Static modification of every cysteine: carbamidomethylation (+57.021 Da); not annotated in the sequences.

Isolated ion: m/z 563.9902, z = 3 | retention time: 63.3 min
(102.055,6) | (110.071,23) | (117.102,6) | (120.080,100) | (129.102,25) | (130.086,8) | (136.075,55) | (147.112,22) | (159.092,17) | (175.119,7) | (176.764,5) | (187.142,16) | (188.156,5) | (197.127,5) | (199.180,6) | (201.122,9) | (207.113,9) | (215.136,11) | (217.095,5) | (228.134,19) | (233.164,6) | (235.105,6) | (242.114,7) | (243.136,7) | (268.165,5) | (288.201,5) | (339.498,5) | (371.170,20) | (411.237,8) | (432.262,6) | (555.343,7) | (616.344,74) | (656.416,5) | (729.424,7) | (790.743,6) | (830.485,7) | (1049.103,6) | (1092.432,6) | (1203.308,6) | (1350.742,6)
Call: VQTLLFSATLPSWVK
Estimated confidence: 99%
Modifications: none
Molecular formula: C81H128N18O21
Calculated monoisotopic mass: 1688.9501 Da
Error: -0.8 ppm
Share of listed intensity explained: 64%
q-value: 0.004
Precursor neutral mass: 1688.949 Da
Fragment assignments:
(102.055,6) <?> | (110.071,23) <?> | (117.102,6) <?> | (120.080,100) <immonium F> | (129.102,25) <y1-H2O> | (130.086,8) <y1-NH3> | (136.075,55) <?> | (147.112,22) <y1> | (159.092,17) <immonium W> | (175.119,7) <?> | (176.764,5) <?> | (187.142,16) <TL-CO internal> | (188.156,5) <?> | (197.127,5) <TL-H2O internal> | (199.180,6) <?> | (201.122,9) <?> | (207.113,9) <FS-CO internal> | (215.136,11) <TL internal> | (217.095,5) <FS-H2O internal> | (228.134,19) <b2> | (233.164,6) <?> | (235.105,6) <FS internal> | (242.114,7) <?> | (243.136,7) <?> | (268.165,5) <?> | (288.201,5) <?> | (339.498,5) <?> | (371.170,20) <PSW internal> | (411.237,8) <?> | (432.262,6) <y3> | (555.343,7) <b5> | (616.344,74) <y5> | (656.416,5) <?> | (729.424,7) <y6> | (790.743,6) <?> | (830.485,7) <y7> | (1049.103,6) <?> | (1092.432,6) <?> | (1203.308,6) <?> | (1350.742,6) <?>

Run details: The sample originates from Arabidopsis thaliana. The sample: strain: Col-0; material: seedling nuclei; time: 15-day-old seedlings; medium: MS medium with 1% sucrose; extract: nuclear protein extract. Enzyme used for proteolysis: trypsin. Instrument for these spectra: Q Exactive Plus.